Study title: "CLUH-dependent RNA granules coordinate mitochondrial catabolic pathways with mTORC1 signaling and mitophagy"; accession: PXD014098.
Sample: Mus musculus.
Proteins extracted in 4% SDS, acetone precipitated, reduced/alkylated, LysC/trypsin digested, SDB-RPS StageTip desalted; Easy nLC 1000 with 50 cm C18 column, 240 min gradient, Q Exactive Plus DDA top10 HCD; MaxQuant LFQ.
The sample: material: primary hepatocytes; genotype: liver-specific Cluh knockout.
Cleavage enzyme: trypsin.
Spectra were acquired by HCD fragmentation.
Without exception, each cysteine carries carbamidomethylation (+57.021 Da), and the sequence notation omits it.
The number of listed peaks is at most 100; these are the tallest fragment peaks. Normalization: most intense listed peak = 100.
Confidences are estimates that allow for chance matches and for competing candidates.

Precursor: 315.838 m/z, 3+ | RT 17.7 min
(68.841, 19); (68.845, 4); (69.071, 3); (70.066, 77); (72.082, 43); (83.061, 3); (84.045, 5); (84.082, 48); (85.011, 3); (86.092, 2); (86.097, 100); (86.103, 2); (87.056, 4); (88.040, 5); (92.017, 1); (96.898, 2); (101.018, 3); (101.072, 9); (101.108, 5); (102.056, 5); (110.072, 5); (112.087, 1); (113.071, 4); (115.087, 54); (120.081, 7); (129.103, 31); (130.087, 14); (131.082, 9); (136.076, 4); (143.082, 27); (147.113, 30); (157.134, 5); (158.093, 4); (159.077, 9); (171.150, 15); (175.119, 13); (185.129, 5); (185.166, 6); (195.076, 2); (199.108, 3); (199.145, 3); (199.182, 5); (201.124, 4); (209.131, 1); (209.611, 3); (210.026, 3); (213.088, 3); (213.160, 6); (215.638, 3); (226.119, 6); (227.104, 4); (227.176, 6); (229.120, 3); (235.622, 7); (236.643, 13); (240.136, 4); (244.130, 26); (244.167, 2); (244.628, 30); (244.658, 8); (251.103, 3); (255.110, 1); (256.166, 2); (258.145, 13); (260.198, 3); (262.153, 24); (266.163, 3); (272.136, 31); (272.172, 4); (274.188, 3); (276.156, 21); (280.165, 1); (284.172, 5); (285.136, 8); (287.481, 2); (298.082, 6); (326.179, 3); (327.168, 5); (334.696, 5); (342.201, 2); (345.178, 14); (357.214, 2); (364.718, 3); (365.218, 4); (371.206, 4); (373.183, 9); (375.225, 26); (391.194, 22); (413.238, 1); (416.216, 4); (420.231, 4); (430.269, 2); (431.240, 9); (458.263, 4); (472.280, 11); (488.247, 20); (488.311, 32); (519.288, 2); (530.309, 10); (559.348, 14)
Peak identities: 70.066: P immonium; 84.045: E-18 immonium; 84.082: K-17 immonium; 86.097: L/I immonium; 88.040: D immonium; 101.108: a1; 102.056: E immonium; 112.087: R-17 immonium; 158.093: y1-17; 175.119: y1; 226.119: b2-18; 227.104: b2-17; 235.622: y4-18^2; 244.130: b2; 244.628: y4^2; 262.153: y2; 327.168: b3-18; 345.178: b3; 373.183: y3-18; 391.194: y3; 430.269: a4; 458.263: b4; 488.247: y4
Candidate: KDTLPESR
Estimated confidence: very high
Other contenders: none found
Calculated mass: 944.4927 Da | Intensity explained: 41% | Cleavages seen: 6 of 7 | Protein's organism: Mus musculus | Neutral mass: 944.492 Da